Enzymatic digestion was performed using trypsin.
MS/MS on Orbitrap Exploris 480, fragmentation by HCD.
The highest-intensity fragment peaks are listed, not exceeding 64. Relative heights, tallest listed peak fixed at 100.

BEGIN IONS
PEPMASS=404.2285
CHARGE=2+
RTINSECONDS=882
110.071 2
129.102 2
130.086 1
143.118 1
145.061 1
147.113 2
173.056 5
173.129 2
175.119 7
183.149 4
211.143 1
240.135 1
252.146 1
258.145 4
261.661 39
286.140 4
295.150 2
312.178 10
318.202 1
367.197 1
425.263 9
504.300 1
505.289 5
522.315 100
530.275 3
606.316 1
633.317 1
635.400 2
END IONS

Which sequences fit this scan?
DGLPIHR
How sure: almost certain, 99%

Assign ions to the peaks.
Imm-H 110.071, a2 145.061, b2 173.056, y1 175.119, internal LP-CO 183.149, internal LP 211.143, a3 258.145, y4++ 261.661, b3 286.140, y2-NH3 295.150, y2 312.178, y5++ 318.202, y3 425.263, y4-NH3 505.289, y4 522.315, y5 635.400

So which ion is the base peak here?
What appears at m/z 522.315 is y4, namely the last 4 residues (PIHR), charge 1+.

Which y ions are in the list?
y1, y2, y3, y4 and y5.

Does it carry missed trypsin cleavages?
Zero.